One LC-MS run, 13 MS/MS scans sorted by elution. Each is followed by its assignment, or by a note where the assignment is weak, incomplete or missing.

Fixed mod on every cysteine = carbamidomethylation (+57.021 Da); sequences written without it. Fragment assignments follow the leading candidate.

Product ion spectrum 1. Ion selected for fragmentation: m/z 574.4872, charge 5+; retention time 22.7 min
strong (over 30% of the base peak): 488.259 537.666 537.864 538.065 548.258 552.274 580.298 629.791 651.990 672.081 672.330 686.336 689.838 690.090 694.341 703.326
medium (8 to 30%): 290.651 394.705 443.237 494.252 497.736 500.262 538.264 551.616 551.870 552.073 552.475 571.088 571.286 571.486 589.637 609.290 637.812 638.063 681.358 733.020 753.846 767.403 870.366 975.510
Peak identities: y6^2+ (290.651), b7^2+ (394.705), y5 (443.237), y10^2+ (488.259), b10^2+ (494.252), y15^3+ (500.262), y27^5+ (537.666), y27^5+ isotope (537.864), y27^5+ 2nd isotope (538.065), y27^5+ 3rd isotope (538.264), y17^3+ (551.616), y28^5+ (551.870), y28^5+ isotope (552.073), y28^5+ 2nd isotope (552.274), y28^5+ 3rd isotope (552.475), parent-17^5+ (571.088), parent-17^5+ isotope (571.286), parent-17^5+ 2nd isotope (571.486), y6 (580.298), y18^3+ (589.637), y14^2+ (681.358), y22^3+ (694.341), y10 (975.510)
ID: IAHLTHDGAADNPGHGVVMPQGIHGGPGR, 90%
Chemical formula: C122H190N42O37S
Intensity explained: 53%
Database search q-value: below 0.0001
Observed mass: 2867.400 Da
Order taken from the database: H3-D7, G8-A10, P13-G14, G16-M19, P20-I23, G25-R29

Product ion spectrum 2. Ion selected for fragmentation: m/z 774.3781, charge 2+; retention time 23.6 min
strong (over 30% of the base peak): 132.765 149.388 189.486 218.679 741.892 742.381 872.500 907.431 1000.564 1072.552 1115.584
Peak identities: parent-64^2+ (742.381), y8 (872.500), y9 (1000.564), y10 (1115.584)
ID: VEGM[Oxidation]DQVGSNQVIR, 60%
Observed mass: 1546.742 Da

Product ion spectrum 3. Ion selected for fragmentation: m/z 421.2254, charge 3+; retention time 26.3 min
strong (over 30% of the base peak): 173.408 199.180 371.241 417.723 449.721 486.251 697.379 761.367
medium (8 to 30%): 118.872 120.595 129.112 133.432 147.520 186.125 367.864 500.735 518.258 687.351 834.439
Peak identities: imm R (129.112), y3^2+ (186.125), a2 (199.180), y3 (371.241), y7-64^2+ (417.723), y7^2+ (449.721), y8-64^2+ (486.251), y8^2+ (518.258), y6-64 (697.379), y6 (761.367), y7-64 (834.439)
ID: LLHHGWM[Oxidation]PVR, 90%
Chemical formula: C58H88N18O12S
Intensity explained: 70%
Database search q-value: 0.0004
Observed mass: 1260.654 Da
Order taken from the database: G5-M7, P8-R10

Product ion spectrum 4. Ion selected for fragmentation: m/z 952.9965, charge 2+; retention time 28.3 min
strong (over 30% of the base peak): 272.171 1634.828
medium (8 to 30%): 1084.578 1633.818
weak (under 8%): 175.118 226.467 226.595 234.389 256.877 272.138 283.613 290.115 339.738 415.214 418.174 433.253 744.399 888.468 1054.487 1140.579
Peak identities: y1 (175.118), y2 (272.171), b3 (433.253), b15 (1633.818)
ID: YLRPGAELYPVATSDPR, 60%
Observed mass: 1903.978 Da

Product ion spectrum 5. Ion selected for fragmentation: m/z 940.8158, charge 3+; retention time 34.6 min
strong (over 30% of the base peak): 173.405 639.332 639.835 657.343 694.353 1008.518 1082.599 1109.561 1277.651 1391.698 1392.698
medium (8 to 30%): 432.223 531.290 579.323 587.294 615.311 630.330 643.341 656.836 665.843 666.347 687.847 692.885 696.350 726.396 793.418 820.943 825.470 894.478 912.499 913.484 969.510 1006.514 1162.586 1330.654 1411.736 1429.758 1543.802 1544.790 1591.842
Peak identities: y4 (432.223), y5 (531.290), b5 (579.323), b11^2+ (615.311), y12-18^2+ (630.330), y12^2+ (639.332), y12^2+ isotope (639.835), b12-18^2+ (656.836), b12-17^2+ (657.343), b12^2+ (665.843), b12^2+ isotope (666.347), y13-17^2+ (687.847), y6 (694.353), y13^2+ (696.350), b6 (726.396), y7 (793.418), b7 (825.470), y8 (894.478), b8 (912.499), b9 (969.510), y9 (1008.518), b10 (1082.599), y10 (1109.561), y11-18 (1162.586), y12 (1277.651), y13 (1391.698), y13 isotope (1392.698), b13-18 (1411.736), b13 (1429.758), b14 (1543.802)
ID: VTHQLFVSGLM[Oxidation]TVNPATNTVYVNNGK, 99%
Chemical formula: C124H198N34O39S
Intensity explained: 84%
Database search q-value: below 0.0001
Observed mass: 2819.426 Da
Order taken from the database: V1-L5, P15-A16, N23-K26

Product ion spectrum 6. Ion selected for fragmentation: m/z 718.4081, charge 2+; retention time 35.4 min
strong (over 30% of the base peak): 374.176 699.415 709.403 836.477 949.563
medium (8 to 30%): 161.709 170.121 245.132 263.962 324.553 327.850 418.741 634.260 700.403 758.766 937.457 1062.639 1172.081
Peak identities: b2 (245.132), b3 (374.176), y7^2+ (418.741), y6 (699.415), parent-18^2+ (709.403), y7 (836.477), y8 (949.563), y9 (1062.639)
ID: MLELLHSQPLVR, 90%
Chemical formula: C64H110N18O17S
Intensity explained: 69%
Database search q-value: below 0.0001
Observed mass: 1434.802 Da
Order taken from the database: M1-L2, S7-R12

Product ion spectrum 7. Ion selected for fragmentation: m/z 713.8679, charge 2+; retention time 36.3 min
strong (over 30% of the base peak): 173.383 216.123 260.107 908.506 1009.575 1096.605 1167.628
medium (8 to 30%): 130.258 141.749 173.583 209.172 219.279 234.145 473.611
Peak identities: y2 (234.145), b2 (260.107), y8 (908.506), y9 (1009.575), y10 (1096.605), y11 (1167.628)
ID: VCASTSLTM[Oxidation]LISK, 90%
Chemical formula: C59H107N15O21S2
Intensity explained: 44%
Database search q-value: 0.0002
Observed mass: 1425.721 Da
Order taken from the database: V1-C2, S6-I11, S12-K13

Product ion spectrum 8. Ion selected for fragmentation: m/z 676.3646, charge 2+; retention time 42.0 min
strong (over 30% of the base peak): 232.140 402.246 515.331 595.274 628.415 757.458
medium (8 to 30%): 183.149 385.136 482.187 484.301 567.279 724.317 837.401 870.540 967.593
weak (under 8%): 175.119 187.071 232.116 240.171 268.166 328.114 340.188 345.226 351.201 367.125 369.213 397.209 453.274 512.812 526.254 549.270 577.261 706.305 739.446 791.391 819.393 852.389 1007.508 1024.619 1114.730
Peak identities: y1 (175.119), internal-EG (187.071), y2 (232.140), internal-GPI (268.166), b3 (328.114), internal-PIE (340.188), y3 (345.226), b4-18 (367.125), b4 (385.136), internal-EGPI (397.209), y4 (402.246), internal-PIEI (453.274), b5 (482.187), y9^2+ (484.301), y10^2+ (512.812), y5 (515.331), a6 (567.279), b6-18 (577.261), b6 (595.274), y6 (628.415), b7-18 (706.305), b7 (724.317), y7-18 (739.446), y7 (757.458), b8-18 (819.393), b8 (837.401), y8 (870.540), y9 (967.593), b10 (1007.508), y10 (1024.619)
ID: [Gln->pyro-Glu]-QSEGPIEIIGIGR, 99%
Chemical formula: C59H98N16O20
Intensity explained: 92%
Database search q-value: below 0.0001
Observed mass: 1350.715 Da
Order taken from the database: Q1-E3

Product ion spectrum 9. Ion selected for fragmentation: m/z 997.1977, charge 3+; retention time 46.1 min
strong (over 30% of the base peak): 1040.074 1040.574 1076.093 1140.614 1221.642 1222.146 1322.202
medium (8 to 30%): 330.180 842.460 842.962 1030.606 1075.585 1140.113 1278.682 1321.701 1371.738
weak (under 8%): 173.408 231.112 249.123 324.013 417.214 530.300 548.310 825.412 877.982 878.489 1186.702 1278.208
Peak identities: b2-18 (231.112), b2 (249.123), b3-18 (330.180), b4-18 (417.214), b5-18 (530.300), b5 (548.310), y16^2+ (842.460), y16^2+ isotope (842.962), y17^2+ (877.982), y17^2+ isotope (878.489), y10 (1030.606), y20^2+ (1040.074), y20^2+ isotope (1040.574), y21^2+ (1075.585), y21^2+ isotope (1076.093), y22^2+ (1140.113), y22^2+ isotope (1140.614), y12 (1186.702), y23^2+ (1221.642), y23^2+ isotope (1222.146), y25^2+ (1321.701), y25^2+ isotope (1322.202)
ID: FTVSIYEAPNLAPERDGVPISAILFGGR, 90%
Chemical formula: C137H213N35O40
Intensity explained: 92%
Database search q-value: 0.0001
Observed mass: 2988.571 Da
Order taken from the database: F1-T2, S4-I5, P9-L11, P13-D16, G17-V18, P19-R28

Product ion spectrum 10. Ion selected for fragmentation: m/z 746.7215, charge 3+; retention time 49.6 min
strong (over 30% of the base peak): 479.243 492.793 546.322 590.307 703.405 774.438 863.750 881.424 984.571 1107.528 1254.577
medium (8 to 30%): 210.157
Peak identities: y9^2+ (492.793), y5 (590.307), y6 (703.405), y7 (774.438), b8 (881.424), y9 (984.571), b10 (1107.528), b11 (1254.577)
ID: VAIYMGM[Oxidation]VPEFPIALLACAR, 45% / VAIYM[Oxidation]GMVPEFPIALLACAR, 40%
The doubt is over which residue is modified.
Observed mass: 2237.143 Da

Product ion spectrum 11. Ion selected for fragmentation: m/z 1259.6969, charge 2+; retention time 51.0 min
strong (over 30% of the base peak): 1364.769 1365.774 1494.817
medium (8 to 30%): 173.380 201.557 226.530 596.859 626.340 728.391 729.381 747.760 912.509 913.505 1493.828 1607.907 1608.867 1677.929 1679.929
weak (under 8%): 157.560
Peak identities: y5 (626.340), b7 (728.391), b9 (912.509), y13 (1364.769), y13 isotope (1365.774), y14 (1493.828), y16 (1677.929)
ID: AIIATEEIALEPATTALALAPWPR, 90%
Chemical formula: C116H188N28O34
Intensity explained: 57%
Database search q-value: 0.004
Observed mass: 2517.379 Da
Order taken from the database: A1-E7, P12-L19, A20-R24

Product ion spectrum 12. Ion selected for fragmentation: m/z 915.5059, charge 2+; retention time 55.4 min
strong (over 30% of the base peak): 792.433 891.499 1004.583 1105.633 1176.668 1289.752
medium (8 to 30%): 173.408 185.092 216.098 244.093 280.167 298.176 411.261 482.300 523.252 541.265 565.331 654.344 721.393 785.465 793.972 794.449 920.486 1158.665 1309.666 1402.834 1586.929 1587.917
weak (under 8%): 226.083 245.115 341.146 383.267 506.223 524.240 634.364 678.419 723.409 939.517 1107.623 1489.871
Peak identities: internal-PS (185.092), a2 (216.098), b2-18 (226.083), b2 (244.093), internal-PSL-18 (280.167), internal-PSL (298.176), b3 (341.146), internal-PSLI (411.261), internal-PSLIA (482.300), b5-18 (523.252), b5-17 (524.240), b5 (541.265), y6 (634.364), b6 (654.344), y7 (721.393), y8 (792.433), y16^2+ (793.972), y9 (891.499), b9 (939.517), y10 (1004.583), y11 (1105.633), y12-18 (1158.665), y12 (1176.668), y13 (1289.752), y14 (1402.834), y15 (1489.871), y16 (1586.929)
ID: NEPSLIATLVASMATALK, 99%
Chemical formula: C80H140N20O26S
Intensity explained: 81%
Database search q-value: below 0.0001
Observed mass: 1828.997 Da
Order taken from the database: N1-E2, M13-K18

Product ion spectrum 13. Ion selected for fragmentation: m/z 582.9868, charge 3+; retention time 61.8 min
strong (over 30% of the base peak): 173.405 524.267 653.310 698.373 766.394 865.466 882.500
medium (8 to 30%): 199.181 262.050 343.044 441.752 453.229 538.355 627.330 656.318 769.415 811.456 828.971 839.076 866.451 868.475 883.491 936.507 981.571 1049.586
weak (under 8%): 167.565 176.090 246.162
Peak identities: a2 (199.181), y3 (453.229), y4 (524.267), b6 (627.330), y5 (653.310), b7 (698.373), y6 (766.394), b8 (811.456), y7 (865.466), b9 (882.500), y8 (936.507), b10 (981.571), y9 (1049.586)
ID: LLGDDLALAVLEAFMR, 99%
Chemical formula: C79H131N19O23S
Intensity explained: 69%
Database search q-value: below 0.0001
Observed mass: 1745.939 Da
Order taken from the database: L1-L6, F14-R16

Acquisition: The sample analysed here came from Ferrimicrobium acidiphilum DSM 19497. Sample details: strain: DSM 19497; material: cells. Enzymatic digestion was performed using trypsin. Note that the data were acquired on Orbitrap Fusion with HCD fragmentation.